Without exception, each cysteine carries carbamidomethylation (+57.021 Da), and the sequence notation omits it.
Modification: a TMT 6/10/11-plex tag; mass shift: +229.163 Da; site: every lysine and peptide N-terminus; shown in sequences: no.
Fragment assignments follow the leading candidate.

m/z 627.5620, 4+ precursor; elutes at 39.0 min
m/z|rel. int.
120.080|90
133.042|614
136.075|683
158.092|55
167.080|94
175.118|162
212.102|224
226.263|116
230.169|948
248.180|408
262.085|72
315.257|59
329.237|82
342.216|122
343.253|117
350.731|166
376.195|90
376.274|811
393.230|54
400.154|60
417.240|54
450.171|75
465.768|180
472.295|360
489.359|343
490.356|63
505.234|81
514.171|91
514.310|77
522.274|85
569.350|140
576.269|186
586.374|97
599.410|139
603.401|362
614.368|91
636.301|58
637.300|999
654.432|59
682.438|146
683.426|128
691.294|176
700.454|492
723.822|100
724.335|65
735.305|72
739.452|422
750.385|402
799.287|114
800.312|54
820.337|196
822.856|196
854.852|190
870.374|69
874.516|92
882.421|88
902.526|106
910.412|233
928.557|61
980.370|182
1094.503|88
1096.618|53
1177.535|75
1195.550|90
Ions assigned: 637.300 -> b3, 230.169 -> whole tag, 376.274 -> y1, 136.075 -> immonium Y, 133.042 -> immonium C(cam), 700.454 -> y4, 750.385 -> b4, 603.401 -> y3, 489.359 -> y2, 910.412 -> b5, 212.102 -> internal PN, 854.852 -> b12²⁺, 350.731 -> y4²⁺, 682.438 -> y4-H2O, 683.426 -> y4-NH3, 342.216 -> y4-NH3²⁺, 723.822 -> b10²⁺, 586.374 -> y3-NH3, 514.171 -> internal HNM(+15.99)D, 1195.550 -> b8, 882.421 -> a5, 1094.503 -> b7, 522.274 -> b2, 1177.535 -> b8-H2O, 262.085 -> internal NM(+15.99), 393.230 -> b1
Ranked matches:
  YEDICPSTHNM(+15.99)DVPNIK | 99%
Modified residues: oxidation on M11 | Molecular formula: C102[13C]8H173N25[15N]2O35S2 | Matched intensity: 62% | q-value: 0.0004 | Observed mass: 2506.219 Da | Stretches of unproven order: P6-S7, H9-N10, M11-D12

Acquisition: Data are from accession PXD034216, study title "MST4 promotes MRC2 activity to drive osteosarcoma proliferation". Sample organism: Homo sapiens. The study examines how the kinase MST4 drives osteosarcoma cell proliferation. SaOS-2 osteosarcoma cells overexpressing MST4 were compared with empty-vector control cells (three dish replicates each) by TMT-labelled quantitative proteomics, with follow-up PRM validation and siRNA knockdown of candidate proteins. Experimental condition: strain: SaOS-2; material: osteosarcoma cells; tmt mix: MST4 overexpression and empty vector control, three replicates each. Proteins were subjected to digestion with trypsin. The instrument in this experiment was Orbitrap Fusion; ions were fragmented by HCD.